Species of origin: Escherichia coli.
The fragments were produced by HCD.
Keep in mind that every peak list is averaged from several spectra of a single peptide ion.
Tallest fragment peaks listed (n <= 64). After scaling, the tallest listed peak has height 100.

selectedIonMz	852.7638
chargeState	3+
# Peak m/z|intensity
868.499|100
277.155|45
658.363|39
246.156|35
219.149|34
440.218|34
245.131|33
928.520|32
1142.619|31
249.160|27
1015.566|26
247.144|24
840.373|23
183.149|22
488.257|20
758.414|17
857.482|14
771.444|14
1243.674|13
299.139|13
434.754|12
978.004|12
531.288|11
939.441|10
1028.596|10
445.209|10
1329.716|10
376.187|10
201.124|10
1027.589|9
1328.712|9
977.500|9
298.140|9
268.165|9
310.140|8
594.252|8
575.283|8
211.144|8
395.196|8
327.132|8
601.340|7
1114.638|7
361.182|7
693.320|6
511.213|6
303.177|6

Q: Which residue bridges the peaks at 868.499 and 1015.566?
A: Observed difference: 147.067. Matching residue: phenylalanine (F). Residue mass: 147.068.

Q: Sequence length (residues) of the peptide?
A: The peptide has 23 residues.

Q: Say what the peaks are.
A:
303.177	y(3) +AGR
488.257	y(5) +GQ
601.340	y(6) +I
658.363	y(7) +G
771.444	y(8) +I
868.499	y(9) +P
434.754	y(9)++
1015.566	y(10) +F
1114.638	y(11) +V
1243.674	y(12) +E
977.500	y(19)++
277.155	b(2) +LY
440.218	b(3) +Y
249.160	a(2)
183.149	PI-CO internal
201.124	TV internal
211.144	PI internal
219.149	VF-CO internal
245.131	FP internal
247.144	VF internal
268.165	PIG internal
299.139	YY-CO internal
310.140	PPD internal
327.132	YY internal
376.187	EVF internal
511.213	PPDSN internal
978.004	y(19)++ M+1

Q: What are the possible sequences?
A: LYYYPPDSNTVEVFPIGIGQAGR
Conf.: almost certain
Lower-ranked matches: none close

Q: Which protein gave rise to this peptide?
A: Probable L,D-transpeptidase ErfK/SrfK (erfK, P39176), residues 107 to 129.

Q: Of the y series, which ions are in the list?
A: y3, y5, y6, y7, y8, y9, y10, y11, y12 and y19.